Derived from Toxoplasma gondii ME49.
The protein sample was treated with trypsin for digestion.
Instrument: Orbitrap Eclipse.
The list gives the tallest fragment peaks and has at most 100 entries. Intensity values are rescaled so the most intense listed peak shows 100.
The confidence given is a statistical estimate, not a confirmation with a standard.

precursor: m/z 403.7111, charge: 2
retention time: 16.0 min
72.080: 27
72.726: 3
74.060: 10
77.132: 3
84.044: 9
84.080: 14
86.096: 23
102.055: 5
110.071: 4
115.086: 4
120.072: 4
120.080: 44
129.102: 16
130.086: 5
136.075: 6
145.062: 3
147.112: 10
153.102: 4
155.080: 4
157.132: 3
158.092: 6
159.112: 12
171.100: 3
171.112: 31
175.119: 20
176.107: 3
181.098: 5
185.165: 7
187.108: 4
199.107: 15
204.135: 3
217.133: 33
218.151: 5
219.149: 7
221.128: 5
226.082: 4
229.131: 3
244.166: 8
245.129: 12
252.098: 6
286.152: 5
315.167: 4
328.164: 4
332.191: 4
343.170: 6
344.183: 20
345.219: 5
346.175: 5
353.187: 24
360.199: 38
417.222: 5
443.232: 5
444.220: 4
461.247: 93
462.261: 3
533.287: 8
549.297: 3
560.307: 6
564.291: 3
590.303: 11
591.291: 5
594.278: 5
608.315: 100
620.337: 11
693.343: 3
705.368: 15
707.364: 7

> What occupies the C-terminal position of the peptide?
Arginine [R].

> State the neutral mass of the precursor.
Neutral mass: 805.408 Da; formula: (m/z − 1.00728) × 2.

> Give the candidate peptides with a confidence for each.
{"TPFTGGAR": "99%"}

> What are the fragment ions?
a1+ (74.060); imm. F (120.080); y1-NH3+ (158.092); a2+ (171.112); y1+ (175.119); b2-H2O+ (181.098); b2+ (199.107); int. PF-CO (217.133); y2-NH3+ (229.131); int. PF (245.129); y3-NH3+ (286.152); b3-H2O+ (328.164); y4-NH3+ (343.170); y7-H2O++ (344.183); b3+ (346.175); y7++ (353.187); y4+ (360.199); y5-H2O+ (443.232); y5-NH3+ (444.220); y5+ (461.247); y6-H2O+ (590.303); y6-NH3+ (591.291); y6+ (608.315); y7+ (705.368)

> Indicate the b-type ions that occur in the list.
b2 and b3.

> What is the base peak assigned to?
The identity of the m/z 608.315 peak is y6+: the last 6 residues (FTGGAR), charge 1+.